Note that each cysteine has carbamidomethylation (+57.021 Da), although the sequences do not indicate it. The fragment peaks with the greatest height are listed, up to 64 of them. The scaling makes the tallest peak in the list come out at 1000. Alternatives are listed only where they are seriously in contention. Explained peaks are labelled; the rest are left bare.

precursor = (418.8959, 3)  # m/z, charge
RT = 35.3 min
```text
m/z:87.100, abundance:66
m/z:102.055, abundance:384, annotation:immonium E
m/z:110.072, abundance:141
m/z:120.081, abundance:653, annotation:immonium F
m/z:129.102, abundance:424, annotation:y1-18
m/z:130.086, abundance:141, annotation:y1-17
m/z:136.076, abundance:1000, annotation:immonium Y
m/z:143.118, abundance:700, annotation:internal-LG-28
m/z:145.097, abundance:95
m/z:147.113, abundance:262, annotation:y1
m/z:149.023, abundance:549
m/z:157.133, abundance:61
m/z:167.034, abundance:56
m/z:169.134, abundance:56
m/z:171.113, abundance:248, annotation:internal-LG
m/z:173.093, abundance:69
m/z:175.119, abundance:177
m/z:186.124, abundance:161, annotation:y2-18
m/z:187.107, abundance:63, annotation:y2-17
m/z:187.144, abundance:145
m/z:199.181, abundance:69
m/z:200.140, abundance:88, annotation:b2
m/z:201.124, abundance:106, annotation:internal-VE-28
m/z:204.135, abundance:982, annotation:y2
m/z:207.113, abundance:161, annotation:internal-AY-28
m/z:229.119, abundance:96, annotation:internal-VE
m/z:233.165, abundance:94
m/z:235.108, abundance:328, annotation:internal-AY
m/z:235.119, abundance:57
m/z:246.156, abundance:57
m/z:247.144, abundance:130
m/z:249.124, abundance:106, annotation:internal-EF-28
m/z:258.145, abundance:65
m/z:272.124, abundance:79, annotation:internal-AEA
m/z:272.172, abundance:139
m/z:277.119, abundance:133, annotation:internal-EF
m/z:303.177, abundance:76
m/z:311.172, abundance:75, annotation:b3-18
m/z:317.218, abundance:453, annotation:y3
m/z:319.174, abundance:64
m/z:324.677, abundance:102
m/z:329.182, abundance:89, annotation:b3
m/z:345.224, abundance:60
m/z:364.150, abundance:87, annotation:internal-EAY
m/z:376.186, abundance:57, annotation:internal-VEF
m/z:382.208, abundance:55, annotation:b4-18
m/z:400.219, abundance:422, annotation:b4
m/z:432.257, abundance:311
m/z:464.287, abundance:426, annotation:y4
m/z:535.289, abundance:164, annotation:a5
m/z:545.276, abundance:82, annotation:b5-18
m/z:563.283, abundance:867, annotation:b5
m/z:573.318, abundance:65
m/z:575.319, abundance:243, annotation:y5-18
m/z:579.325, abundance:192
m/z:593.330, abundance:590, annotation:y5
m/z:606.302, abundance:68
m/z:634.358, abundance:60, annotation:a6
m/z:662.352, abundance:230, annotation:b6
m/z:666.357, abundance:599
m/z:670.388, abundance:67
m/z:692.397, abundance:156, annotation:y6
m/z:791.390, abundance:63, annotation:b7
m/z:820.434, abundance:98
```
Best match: KAEAYVEFLGK
Est. probability: 99%
PTMs: none
Calculated mass: 1253.6656 Da
Error: +0.2 ppm
Bonds covered: 9 of 10
Protein's organism: Cupriavidus necator
Order not shown by the fragments: K1-A2

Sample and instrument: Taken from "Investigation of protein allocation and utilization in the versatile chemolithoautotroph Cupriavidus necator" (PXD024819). Biological source: Cupriavidus necator H16. Digested with trypsin. The fragmentation method was HCD, and the measurements were made on Q Exactive HF.